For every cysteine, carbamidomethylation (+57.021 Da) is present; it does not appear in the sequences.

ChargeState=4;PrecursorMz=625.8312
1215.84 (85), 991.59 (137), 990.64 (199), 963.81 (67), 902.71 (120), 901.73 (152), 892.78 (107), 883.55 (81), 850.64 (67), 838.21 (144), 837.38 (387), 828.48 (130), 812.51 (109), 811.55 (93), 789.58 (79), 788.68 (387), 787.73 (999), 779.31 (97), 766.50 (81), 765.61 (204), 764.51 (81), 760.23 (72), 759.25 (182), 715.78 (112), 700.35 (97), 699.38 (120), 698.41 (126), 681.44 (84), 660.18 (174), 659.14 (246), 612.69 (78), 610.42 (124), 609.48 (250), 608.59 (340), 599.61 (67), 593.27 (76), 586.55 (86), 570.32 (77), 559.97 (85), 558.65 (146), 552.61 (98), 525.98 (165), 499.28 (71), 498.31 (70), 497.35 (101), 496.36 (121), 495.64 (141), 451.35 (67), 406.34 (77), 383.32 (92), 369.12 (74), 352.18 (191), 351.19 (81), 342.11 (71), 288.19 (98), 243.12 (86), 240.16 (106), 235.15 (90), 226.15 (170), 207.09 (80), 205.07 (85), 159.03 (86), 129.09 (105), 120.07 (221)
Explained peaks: y4 497.35 | y7 +PGN 765.61 | y9 +PQ 990.64 | y10^2 +K 559.97 | y11 +P 1215.84 | y11^2 608.59 | y12^2 +T 659.14 | y13^2 +I 715.78 | y14^2 +S 759.25 | y15^2 +G 787.73 | y16^2 +V 837.38 | y16^3 558.65 | y17^2 +E 901.73 | b2 +M[Oxidation]G 205.07 | b3 +F 352.18 | b7 828.48 | y11-H2O^2 599.61 | b6-H2O 681.44 | y3-NH3 or y7^2 383.32 | immonium F 120.07 | y7 iso1 766.50 | y9 iso1 991.59
What it could be:
#1 M[Oxidation]GFSFLEVGSITPKPQPGNPKPR	secure, 98%
Modified residues: oxidation on M1
Chemical formula: C113H178N30O32S
Monoisotopic mass: 2499.2944 Da
Precursor error: +0.5 ppm
Share of listed intensity explained: 49%
Bond coverage: 13 of 22
Residues whose order the peaks leave open: M1-G2, S4-L6, P15-Q16, P17-N19, P20-R23

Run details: The sample material stems from Toxoplasma gondii. Proteins were digested with trypsin. Instrument | Orbitrap Eclipse. Fragments were measured at unit resolution, so match them within 0.5 m/z.